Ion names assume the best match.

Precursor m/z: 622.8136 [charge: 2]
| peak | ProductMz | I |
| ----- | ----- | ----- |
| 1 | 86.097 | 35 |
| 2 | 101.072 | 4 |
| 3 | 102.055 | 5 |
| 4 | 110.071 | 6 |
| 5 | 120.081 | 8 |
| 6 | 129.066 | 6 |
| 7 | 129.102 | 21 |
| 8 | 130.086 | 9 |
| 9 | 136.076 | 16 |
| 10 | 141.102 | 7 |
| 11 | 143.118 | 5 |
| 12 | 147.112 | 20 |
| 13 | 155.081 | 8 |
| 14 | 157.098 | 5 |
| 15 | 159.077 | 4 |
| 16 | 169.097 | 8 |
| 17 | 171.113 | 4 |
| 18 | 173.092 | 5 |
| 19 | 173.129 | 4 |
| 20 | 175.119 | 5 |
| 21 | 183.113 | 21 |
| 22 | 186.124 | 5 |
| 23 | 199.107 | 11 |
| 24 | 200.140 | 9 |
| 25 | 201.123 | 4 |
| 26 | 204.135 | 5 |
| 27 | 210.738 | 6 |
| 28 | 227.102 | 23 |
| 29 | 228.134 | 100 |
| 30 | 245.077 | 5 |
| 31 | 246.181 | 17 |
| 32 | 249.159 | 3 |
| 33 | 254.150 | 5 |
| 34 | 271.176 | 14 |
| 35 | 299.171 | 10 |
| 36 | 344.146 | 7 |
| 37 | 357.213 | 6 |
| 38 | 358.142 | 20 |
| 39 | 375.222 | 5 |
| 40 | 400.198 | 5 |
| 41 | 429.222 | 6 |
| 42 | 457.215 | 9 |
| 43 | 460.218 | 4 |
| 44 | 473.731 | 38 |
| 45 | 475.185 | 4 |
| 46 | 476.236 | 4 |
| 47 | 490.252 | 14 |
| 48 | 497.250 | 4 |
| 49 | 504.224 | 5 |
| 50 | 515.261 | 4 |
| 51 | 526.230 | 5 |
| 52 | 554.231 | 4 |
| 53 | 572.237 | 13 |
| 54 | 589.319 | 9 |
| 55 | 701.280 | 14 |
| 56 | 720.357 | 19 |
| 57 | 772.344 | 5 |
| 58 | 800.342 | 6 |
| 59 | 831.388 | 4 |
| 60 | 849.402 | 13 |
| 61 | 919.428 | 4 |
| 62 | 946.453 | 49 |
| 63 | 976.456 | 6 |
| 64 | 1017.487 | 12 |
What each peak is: a2 101.072, imm E 102.055, b2 129.066, y1-H2O 129.102, y1-NH3 130.086, int(AP-CO) 141.102, int(VA-CO) 143.118, y1 147.112, int(GV) 157.098, int(AP) 169.097, int(VA) 171.113, int(PE-CO) 199.107, a3 200.140, int(PE) 227.102, b3 228.134, int(DE) 245.077, y2 246.181, a4 271.176, b4 299.171, int(VDE) 344.146, y3-H2O 357.213, int(PEM) 358.142, y3 375.222, int(PEMV) 457.215, y8(2+) 473.731, int(EMVD) 475.185, y4 490.252, int(PEMVD) 572.237, y5 589.319, int(PEMVDE) 701.280, y6 720.357, y7-H2O 831.388, y7 849.402, y8 946.453, y9 1017.487
Top candidate: AGVAPEMVDEVK - confident, 99%
PTMs: none; Formula: C53H89N13O19S; Theoretical neutral mass: 1243.6118 Da; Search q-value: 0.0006; Neutral mass: 1243.613 Da

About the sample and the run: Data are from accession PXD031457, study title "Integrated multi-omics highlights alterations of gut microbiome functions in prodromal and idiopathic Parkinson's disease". Enzyme: trypsin. The peptides were measured on Q Exactive HF.